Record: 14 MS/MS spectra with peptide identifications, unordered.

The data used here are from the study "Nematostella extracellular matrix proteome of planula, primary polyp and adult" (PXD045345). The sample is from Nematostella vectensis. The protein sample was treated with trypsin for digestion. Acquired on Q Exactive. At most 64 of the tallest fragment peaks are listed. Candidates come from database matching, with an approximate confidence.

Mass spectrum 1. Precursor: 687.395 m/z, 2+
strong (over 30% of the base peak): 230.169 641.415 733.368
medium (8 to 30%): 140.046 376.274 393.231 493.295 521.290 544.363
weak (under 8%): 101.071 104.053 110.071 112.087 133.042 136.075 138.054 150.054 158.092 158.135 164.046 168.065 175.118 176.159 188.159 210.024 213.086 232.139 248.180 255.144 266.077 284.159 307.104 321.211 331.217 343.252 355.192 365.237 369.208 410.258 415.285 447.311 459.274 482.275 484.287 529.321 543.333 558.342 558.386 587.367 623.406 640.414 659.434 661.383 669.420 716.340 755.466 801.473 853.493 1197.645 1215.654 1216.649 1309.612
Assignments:
641.415	y4
733.368	b4
230.169	tag ion
521.290	b2
393.231	b1
544.363	y3
376.274	y1
493.295	a2
365.237	a1
853.493	y6
321.211	y4^2
447.311	y2
623.406	y4-H2O
482.275	y7-H2O^2
136.075	imm(Y)
716.340	b4-NH3
101.071	imm(Q)
213.086	int. PD
Assignment: [+229.1629]-YQPDPPAK[+229.1629], probability 99%
Chemical formula: C58[13C]8H102N12[15N]2O17; Taxon: Nematostella vectensis; Neutral mass: 1372.775 Da

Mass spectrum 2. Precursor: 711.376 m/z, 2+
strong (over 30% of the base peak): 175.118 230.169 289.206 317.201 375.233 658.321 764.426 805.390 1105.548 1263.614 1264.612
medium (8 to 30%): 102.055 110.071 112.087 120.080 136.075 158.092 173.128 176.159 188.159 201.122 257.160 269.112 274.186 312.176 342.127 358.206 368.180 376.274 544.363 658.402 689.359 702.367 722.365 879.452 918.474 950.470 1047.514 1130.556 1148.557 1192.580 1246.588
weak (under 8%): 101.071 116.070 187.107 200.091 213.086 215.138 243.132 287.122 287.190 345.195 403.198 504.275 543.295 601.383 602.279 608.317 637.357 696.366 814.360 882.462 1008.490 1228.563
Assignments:
230.169	tag ion
175.118	y1
764.426	y6
1105.548	y9
658.321	b4
317.201	b1
805.390	b5
289.206	a1
375.233	y3
120.080	imm(F)
918.474	b6
1047.514	b7
158.092	y1-NH3
879.452	y7
201.122	int. TV
702.367	prec-H2O^2
173.128	int. TV-CO
1130.556	b8-H2O
102.055	imm(E)
342.127	int. PED
257.160	y2-NH3
358.206	y3-NH3
1148.557	b8
112.087	imm(R-NH3)
274.186	y2
543.295	b3
602.279	int. PEDFL
243.132	int. LE
1008.490	y8
504.275	y4
215.138	int. LE-CO
Assignment: [+229.1629]-SPEDFLETVR, probability 99%
Chemical formula: C60[13C]4H101N14[15N]O21; Taxon: Nematostella vectensis; Neutral mass: 1420.737 Da

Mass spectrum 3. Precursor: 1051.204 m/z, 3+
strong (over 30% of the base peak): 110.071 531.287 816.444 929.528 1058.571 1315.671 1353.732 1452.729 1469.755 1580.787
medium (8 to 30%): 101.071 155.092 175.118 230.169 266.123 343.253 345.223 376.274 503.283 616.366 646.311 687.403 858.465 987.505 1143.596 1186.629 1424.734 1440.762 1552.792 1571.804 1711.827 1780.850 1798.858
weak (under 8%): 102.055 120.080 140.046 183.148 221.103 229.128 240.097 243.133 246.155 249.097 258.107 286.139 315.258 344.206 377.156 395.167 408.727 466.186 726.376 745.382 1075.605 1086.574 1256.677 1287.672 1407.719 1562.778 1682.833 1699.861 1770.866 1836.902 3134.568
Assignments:
110.071	imm(H)
531.287	y5
1353.732	y13
1580.787	b11
816.444	b5
1315.671	b9
1452.729	b10
1058.571	b7
929.528	b6
230.169	tag ion
1440.762	y14
1571.804	y15
1143.596	y11
175.118	y1
1186.629	b8
1780.850	b13-H2O
266.123	int. HQ
1711.827	b12
1798.858	b13
687.403	b4
343.253	b1
1424.734	a10
987.505	y9
345.223	y3
616.366	b3
858.465	y8
1552.792	a11
503.283	b2
646.311	y6
101.071	imm(Q)
258.107	int. EQ
315.258	a1
745.382	y7
1086.574	y10
102.055	imm(E)
1699.861	y16
395.167	int. QEH
1256.677	y12
377.156	int. QEH-H2O
1682.833	y16-NH3
243.133	int. EL
240.097	int. EQ-H2O
1562.778	b11-H2O
1770.866	a13
286.139	int. GVE
246.155	y2
1287.672	a9
229.128	y2-NH3
Assignment: [+229.1629]-LC[+57.0215]LAELEQEHQMSPIGVELVDGEVAR, probability 99%
Chemical formula: C132[13C]4H224N35[15N]O45S2; Taxon: Nematostella vectensis; Neutral mass: 3150.590 Da

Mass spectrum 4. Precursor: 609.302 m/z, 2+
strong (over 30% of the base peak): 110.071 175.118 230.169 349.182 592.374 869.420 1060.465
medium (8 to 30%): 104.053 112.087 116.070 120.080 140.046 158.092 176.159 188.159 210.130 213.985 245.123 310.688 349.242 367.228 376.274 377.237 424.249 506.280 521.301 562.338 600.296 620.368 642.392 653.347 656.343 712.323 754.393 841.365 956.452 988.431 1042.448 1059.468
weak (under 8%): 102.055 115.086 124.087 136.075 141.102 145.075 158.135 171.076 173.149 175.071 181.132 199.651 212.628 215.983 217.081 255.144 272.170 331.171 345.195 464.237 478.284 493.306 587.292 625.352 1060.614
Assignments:
230.169	tag ion
349.182	y3
175.118	y1
869.420	b5
506.280	b2
120.080	imm(F)
158.092	y1-NH3
653.347	b3
377.237	b1
712.323	y6
112.087	imm(R-NH3)
841.365	y7
600.296	prec-H2O^2
245.123	y2-NH3
349.242	a1
956.452	b6
754.393	b4
478.284	a2
331.171	y3-H2O
102.055	imm(E)
625.352	a3
217.081	int. TD
175.071	int. SS
Assignment: [+229.1629]-FEFTDSSR, probability 99%
Chemical formula: C51[13C]4H81N12[15N]O18; Taxon: Nematostella vectensis; Neutral mass: 1216.589 Da

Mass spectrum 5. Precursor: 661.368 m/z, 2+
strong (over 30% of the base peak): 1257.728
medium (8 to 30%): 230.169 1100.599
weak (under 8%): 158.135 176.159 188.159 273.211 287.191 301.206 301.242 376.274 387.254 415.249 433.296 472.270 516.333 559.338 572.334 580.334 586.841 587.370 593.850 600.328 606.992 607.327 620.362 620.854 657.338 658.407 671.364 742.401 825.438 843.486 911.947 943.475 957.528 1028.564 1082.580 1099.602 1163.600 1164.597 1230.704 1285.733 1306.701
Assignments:
230.169	tag ion
433.296	y2
301.206	b1
600.328	b4
516.333	y3-CH4SO
742.401	b6
671.364	b5
587.370	y4-CH4SO
957.528	y8-CH4SO
658.407	y5-CH4SO
273.211	a1
415.249	b2
387.254	a2
572.334	a4
843.486	y7-CH4SO
825.438	b7-CH4SO
376.274	y1
472.270	b3
580.334	y3
Assignment: [+229.1629]-ANGQAAM[+15.9949]GK[+229.1629], probability 90%
Chemical formula: C49[13C]8H98N14[15N]2O17S; Neutral mass: 1320.721 Da

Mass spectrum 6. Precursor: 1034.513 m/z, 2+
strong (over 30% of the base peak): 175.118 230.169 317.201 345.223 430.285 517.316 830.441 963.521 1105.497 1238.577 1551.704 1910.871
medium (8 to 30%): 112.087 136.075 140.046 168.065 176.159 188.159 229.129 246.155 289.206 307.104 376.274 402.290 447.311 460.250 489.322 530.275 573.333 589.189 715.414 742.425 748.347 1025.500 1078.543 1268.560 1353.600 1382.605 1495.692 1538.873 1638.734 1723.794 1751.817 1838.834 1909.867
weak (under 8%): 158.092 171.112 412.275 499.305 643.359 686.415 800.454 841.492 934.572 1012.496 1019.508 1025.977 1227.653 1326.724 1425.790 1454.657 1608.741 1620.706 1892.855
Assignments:
345.223	y3
230.169	tag ion
517.316	b3
963.521	y8
175.118	y1
317.201	b1
430.285	b2
1551.704	y13
1238.577	y10
1105.497	b8
830.441	b6
1638.734	y14
402.290	a2
289.206	a1
136.075	imm(Y)
1025.500	prec-H2O^2
1382.605	b10
1723.794	b13
489.322	a3
460.250	y4
1751.817	y15
246.155	y2
229.129	y2-NH3
1268.560	b9
715.414	b5
589.189	int. PTDC[+57.0215]D
1353.600	y11
1495.692	b11
1078.543	y9
573.333	y5
112.087	imm(R-NH3)
1454.657	y12
686.415	y6
412.275	b2-H2O
158.092	y1-NH3
171.112	int. VA
499.305	b3-H2O
800.454	y7
Assignment: [+229.1629]-SLSPTDC[+57.0215]DYNLLDVAR, probability 99%
Chemical formula: C85[13C]4H143N22[15N]O31S; Taxon: Nematostella vectensis; Neutral mass: 2067.011 Da

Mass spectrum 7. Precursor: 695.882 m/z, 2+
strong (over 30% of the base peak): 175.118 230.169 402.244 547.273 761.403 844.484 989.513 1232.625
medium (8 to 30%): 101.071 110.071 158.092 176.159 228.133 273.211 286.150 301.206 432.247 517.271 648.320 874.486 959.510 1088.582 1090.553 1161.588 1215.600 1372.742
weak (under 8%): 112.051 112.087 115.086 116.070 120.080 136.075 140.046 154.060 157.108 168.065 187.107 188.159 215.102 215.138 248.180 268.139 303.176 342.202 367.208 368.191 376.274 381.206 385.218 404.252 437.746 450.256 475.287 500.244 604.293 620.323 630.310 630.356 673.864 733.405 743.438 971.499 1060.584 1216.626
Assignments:
402.244	y3
175.118	y1
989.513	b7
230.169	tag ion
547.273	b3
761.403	b5
844.484	y7
648.320	b4
301.206	b1
1090.553	y9
273.211	a1
286.150	y2-NH3
874.486	b6
432.247	b2
101.071	imm(Q)
959.510	y8
158.092	y1-NH3
228.133	int. VQ
517.271	y4
1088.582	b8
303.176	y2
733.405	a5
112.087	imm(R-NH3)
743.438	y6
404.252	a2
385.218	y3-NH3
500.244	y4-NH3
187.107	int. DV-CO
630.310	b4-H2O
157.108	y1-H2O
630.356	y5
971.499	b7-H2O
215.138	int. TL
620.323	a4
342.202	int. LID
215.102	int. DV
1060.584	a8
Assignment: [+229.1629]-AMDTLIDVQR, probability 99%
Chemical formula: C56[13C]4H104N15[15N]O19S; Taxon: Nematostella vectensis; Neutral mass: 1389.749 Da

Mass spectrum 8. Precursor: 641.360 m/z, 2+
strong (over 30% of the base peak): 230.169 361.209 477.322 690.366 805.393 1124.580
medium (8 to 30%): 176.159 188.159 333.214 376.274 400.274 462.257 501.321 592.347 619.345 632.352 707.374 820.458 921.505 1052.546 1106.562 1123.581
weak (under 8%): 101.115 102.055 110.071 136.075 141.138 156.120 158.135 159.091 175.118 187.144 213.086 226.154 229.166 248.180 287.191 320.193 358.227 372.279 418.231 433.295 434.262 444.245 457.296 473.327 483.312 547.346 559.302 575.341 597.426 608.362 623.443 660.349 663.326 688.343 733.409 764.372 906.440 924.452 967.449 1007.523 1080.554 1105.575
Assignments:
230.169	tag ion
477.322	y2
805.393	b5
690.366	b4
361.209	b1
592.347	y3
921.505	y6
376.274	y1
462.257	b2
333.214	a1
707.374	y4
632.352	prec-H2O^2
820.458	y5
575.341	b3
906.440	b6
434.262	a2
547.346	a3
444.245	b2-H2O
Assignment: [+229.1629]-MTLDDTK[+229.1629], probability 99%
Chemical formula: C49[13C]8H98N10[15N]2O18S; Taxon: Nematostella vectensis; Neutral mass: 1280.705 Da

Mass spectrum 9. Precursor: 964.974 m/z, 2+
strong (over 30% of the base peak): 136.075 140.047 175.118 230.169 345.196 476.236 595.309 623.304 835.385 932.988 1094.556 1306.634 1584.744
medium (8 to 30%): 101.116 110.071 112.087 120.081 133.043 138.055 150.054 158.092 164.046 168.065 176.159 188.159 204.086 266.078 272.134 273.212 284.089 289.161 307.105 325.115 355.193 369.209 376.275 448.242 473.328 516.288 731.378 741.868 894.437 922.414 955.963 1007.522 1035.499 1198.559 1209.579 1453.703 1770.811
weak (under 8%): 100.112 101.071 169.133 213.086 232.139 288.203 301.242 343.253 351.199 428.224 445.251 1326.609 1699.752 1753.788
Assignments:
230.169	tag ion
345.196	b1
1306.634	y14
476.236	b2
1094.556	y12
623.304	b3
595.309	a3
835.385	b5
136.075	imm(Y)
175.118	y1
1584.744	y16
448.242	a2
1453.703	y15
894.437	y10
731.378	y9
1035.499	b7
955.963	prec-H2O^2
1007.522	y11
922.414	b6
158.092	y1-NH3
272.134	y3-NH3
120.081	imm(F)
516.288	y6
112.087	imm(R-NH3)
289.161	y3
1198.559	b8
1209.579	y13
213.086	int. PD
445.251	y5
1326.609	b10
428.224	y5-NH3
232.139	y2
Assignment: [+229.1629]-DMFPDSLYGASAGVGGR, probability 99%
Chemical formula: C81[13C]4H130N21[15N]O27S; Taxon: Nematostella vectensis; Neutral mass: 1927.933 Da

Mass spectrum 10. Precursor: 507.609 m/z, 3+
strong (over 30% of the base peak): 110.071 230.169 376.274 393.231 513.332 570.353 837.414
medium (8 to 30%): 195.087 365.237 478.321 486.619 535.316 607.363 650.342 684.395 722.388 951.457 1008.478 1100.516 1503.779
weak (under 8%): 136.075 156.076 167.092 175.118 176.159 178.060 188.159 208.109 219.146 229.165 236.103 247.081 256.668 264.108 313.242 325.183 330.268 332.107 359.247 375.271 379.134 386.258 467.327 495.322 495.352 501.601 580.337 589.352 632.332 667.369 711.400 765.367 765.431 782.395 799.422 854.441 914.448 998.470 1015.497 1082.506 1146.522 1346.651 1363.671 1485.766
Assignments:
376.274	y1
110.071	imm(H)
513.332	y2
230.169	tag ion
837.414	b5
393.231	b1
570.353	y3
722.388	b4
1008.478	b7
478.321	a2
684.395	y4
607.363	b3
951.457	b6
195.087	int. GH
365.237	a1
667.369	y4-NH3
589.352	b3-H2O
167.092	int. GH-CO
782.395	y5-NH3
136.075	imm(Y)
1015.497	y7
495.322	y2-H2O
799.422	y5
998.470	y7-NH3
501.601	prec-H2O^3
359.247	y1-NH3
914.448	y6
332.107	int. TDD
Assignment: [+229.1629]-YITDDNGHK[+229.1629], probability 99%
Chemical formula: C61[13C]8H107N15[15N]2O21; Taxon: Nematostella vectensis; Neutral mass: 1519.805 Da

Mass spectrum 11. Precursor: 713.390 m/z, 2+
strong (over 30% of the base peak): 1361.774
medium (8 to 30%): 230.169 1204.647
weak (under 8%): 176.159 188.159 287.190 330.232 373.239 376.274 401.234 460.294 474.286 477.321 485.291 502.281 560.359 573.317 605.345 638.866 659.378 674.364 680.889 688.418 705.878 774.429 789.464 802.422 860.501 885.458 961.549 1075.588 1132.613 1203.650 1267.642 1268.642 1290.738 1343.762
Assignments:
230.169	tag ion
376.274	y1
573.317	b4
674.364	b5
802.422	b6
560.359	y3-CH4SO
789.464	y5-CH4SO
774.429	a6
502.281	b3
477.321	y2
287.190	b1
401.234	b2
860.501	y6-CH4SO
373.239	a2
460.294	y2-NH3
688.418	y4-CH4SO
961.549	y7-CH4SO
885.458	b7-CH4SO
474.286	a3
1075.588	y8-CH4SO
Assignment: [+229.1629]-GNTATQM[+15.9949]TK[+229.1629], probability 90%
Chemical formula: C53[13C]8H106N14[15N]2O20S; Taxon: Nematostella vectensis; Neutral mass: 1424.765 Da

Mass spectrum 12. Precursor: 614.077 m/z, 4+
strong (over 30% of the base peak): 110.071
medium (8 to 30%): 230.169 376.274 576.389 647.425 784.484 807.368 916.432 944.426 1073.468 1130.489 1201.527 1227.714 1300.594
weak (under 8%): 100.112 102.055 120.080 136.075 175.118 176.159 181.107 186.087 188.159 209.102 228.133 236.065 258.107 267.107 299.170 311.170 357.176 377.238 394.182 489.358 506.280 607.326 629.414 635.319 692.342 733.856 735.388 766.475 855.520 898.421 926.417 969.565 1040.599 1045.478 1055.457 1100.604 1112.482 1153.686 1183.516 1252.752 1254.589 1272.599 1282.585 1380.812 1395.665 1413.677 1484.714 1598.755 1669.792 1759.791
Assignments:
110.071	imm(H)
1201.527	b9
807.368	b5
647.425	y4
576.389	y3
1130.489	b8
1300.594	b10
944.426	b6
376.274	y1
784.484	y5
916.432	a6
230.169	tag ion
1073.468	b7
209.102	int. AH
489.358	y2
1413.677	b11
1272.599	a10
1484.714	b12
1598.755	b13
1040.599	y8
228.133	int. GAV
1669.792	b14
969.565	y7
1183.516	b9-H2O
181.107	int. AH-CO
635.319	b3
506.280	b2
855.520	y6
1380.812	y12
1153.686	y9
1282.585	b10-H2O
102.055	imm(E)
1045.478	a7
186.087	int. AN
926.417	b6-H2O
299.170	int. IAN
1112.482	b8-H2O
692.342	b4
258.107	int. EGA
766.475	y5-H2O
267.107	int. HE
1055.457	b7-H2O
120.080	imm(F)
377.238	b1
629.414	y4-H2O
1252.752	y10
357.176	int. EGAV
394.182	int. ANAH
733.856	b12-H2O^2
607.326	a3
1395.665	b11-H2O
Assignment: [+229.1629]-FEEGDHEGAVIANAHASLK[+229.1629], probability 99%
Chemical formula: C102[13C]8H171N27[15N]2O34; Taxon: Nematostella vectensis; Neutral mass: 2452.279 Da

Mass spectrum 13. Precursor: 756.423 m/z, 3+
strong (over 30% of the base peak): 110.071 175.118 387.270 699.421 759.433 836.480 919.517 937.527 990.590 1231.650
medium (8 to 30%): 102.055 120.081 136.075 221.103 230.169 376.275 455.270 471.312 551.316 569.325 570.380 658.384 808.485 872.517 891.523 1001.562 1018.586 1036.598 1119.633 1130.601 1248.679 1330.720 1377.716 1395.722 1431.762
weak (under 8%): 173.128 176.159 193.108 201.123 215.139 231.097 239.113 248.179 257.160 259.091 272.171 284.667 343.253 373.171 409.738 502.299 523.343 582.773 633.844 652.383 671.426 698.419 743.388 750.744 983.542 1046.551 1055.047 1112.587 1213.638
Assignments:
110.071	imm(H)
919.517	b6-H2O
836.480	b5
699.421	b4
937.527	b6
1231.650	y11
759.433	y7
175.118	y1
387.270	y3
230.169	tag ion
872.517	y8
1001.562	y9
1119.633	b8-H2O
1130.601	y10
658.384	y6
471.312	b2
808.485	a5
570.380	b3
1395.722	b10
1018.586	b7-H2O
1330.720	y12
1248.679	b9-H2O
221.103	int. HT-H2O
1036.598	b7
102.055	imm(E)
1431.762	y13
569.325	b8^2
1377.716	b10-H2O
671.426	a4
239.113	int. HT
201.123	int. TV
173.128	int. TV-CO
343.253	b1
502.299	y4
633.844	b9^2
1112.587	y10-H2O
231.097	int. TE
983.542	y9-H2O
1213.638	y11-H2O
215.139	int. IT
409.738	b5-H2O^2
259.091	int. EE
257.160	y2-NH3
373.171	int. TGVD
750.744	prec-NH3^3
Assignment: [+229.1629]-LQVEHTVTEEITGVDLVR, probability 99%
Chemical formula: C96[13C]4H168N25[15N]O33; Taxon: Nematostella vectensis; Neutral mass: 2266.247 Da

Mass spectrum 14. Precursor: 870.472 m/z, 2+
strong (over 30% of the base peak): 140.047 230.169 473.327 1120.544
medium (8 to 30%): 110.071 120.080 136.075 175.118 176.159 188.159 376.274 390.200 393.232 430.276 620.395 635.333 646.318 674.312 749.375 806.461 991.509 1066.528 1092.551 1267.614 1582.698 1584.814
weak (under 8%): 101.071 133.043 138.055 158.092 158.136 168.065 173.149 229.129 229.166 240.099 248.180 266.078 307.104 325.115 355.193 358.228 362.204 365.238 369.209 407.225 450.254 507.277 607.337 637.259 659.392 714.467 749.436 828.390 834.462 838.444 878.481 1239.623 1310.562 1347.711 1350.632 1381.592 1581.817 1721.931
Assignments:
230.169	tag ion
473.327	y2
1120.544	b8
376.274	y1
1267.614	b9
620.395	y3
393.232	b1
136.075	imm(Y)
991.509	b7
749.375	b5
120.080	imm(F)
635.333	b4
1092.551	a8
1239.623	a9
749.436	y4
878.481	y5
365.238	a1
1347.711	y10
450.254	b2
507.277	b3
101.071	imm(Q)
607.337	a4
Assignment: [+229.1629]-YGGQNLEEFPK[+229.1629], probability 99%
Chemical formula: C74[13C]8H124N16[15N]2O23; Taxon: Nematostella vectensis; Neutral mass: 1738.929 Da